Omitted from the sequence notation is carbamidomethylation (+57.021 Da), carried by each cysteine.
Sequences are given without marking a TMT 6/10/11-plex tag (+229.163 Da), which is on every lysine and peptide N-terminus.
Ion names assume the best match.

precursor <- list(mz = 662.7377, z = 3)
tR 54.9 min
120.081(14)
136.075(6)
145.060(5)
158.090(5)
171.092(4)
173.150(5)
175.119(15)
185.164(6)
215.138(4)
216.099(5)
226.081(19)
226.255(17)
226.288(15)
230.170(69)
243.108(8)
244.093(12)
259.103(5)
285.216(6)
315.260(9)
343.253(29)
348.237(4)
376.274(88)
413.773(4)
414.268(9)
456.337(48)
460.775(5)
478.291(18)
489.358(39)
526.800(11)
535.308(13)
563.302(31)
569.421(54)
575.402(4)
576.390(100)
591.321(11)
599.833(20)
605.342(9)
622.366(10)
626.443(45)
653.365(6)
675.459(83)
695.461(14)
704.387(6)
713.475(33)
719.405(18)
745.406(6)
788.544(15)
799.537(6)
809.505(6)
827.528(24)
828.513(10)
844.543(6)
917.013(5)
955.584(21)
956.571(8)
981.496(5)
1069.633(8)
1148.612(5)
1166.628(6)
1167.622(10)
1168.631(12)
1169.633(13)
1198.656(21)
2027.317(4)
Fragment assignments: 376.27 = y1, 489.36 = y2, 576.39 = y3, 675.46 = y4, 788.54 = y5, 343.25 = b1, 456.34 = b2, 569.42 = b3, 626.44 = b4, 713.48 = b5, 955.58 = b7, 1198.66 = b9, 695.46 = b5-H2O, 809.51 = b6-H2O, 315.26 = a1, 145.06 = internal GS, 216.10 = internal NE-CO, 226.08 = internal NE-H2O, 243.11 = internal NQ, 244.09 = internal NE, 259.10 = internal GSN, 230.17 = intact tag
Proposed peptide: LLLGSNQNEIVSLK, probability 99%
Mods: only the fixed ones
Monoisotopic mass: 1985.1927 Da
From protein: Adhesion G-protein coupled receptor G6 (ADGRG6, Q86SQ4)
Location: 291-304
Protein's organism: Homo sapiens
Residues the ladder does not order: N6-Q7, N8-E9

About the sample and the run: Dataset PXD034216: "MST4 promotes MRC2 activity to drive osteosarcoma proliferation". The biological material was derived from Homo sapiens. Conditions of this sample: strain: SaOS-2; material: osteosarcoma cells; tmt mix: MST4 overexpression and empty vector control, three replicates each. Proteolysis was carried out with trypsin. These are HCD spectra acquired on Orbitrap Fusion.